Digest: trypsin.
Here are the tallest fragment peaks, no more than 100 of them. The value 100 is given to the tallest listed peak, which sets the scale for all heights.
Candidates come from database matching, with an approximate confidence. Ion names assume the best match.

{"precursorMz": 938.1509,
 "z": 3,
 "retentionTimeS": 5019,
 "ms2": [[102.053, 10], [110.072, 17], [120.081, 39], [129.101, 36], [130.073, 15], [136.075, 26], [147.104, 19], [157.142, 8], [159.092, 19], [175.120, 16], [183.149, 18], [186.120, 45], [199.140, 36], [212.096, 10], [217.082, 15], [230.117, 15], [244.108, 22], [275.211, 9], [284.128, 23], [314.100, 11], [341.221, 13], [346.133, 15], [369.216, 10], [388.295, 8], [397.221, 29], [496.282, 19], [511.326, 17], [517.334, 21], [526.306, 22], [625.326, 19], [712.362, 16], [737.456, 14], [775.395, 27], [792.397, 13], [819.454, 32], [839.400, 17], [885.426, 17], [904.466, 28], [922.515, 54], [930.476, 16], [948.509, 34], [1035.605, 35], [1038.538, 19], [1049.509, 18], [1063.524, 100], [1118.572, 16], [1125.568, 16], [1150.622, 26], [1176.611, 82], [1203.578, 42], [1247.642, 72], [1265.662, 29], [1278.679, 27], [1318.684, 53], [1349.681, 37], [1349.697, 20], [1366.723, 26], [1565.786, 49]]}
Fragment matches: 129.10 -> y1-18 | 159.09 -> W immonium | 217.08 -> internal DT | 275.21 -> y2 | 341.22 -> internal IVQ | 388.30 -> y3 | 397.22 -> b3 | 517.33 -> y4 | 819.45 -> y7 | 922.52 -> b8 | 930.48 -> y8-18 | 948.51 -> y8 | 1035.61 -> b9 | 1063.52 -> y9 | 1150.62 -> b10 | 1176.61 -> y10 | 1247.64 -> y11 | 1265.66 -> b11 | 1318.68 -> y12 | 1349.68 -> b12-17 | 1366.72 -> b12 | 1565.79 -> b14
Sequence: WPIIVQNAIDDTQAAIDESTNELKK (confidence 0.99)
Mods: none; Theoretical neutral mass: 2811.4291 Da; Mass error: +0.6 ppm; Intensity explained: 52%; Backbone bonds with an ion: 15 of 24; Observed mass: 2811.431 Da; Order taken from the database: W1-I3, I4-A8, S19-N21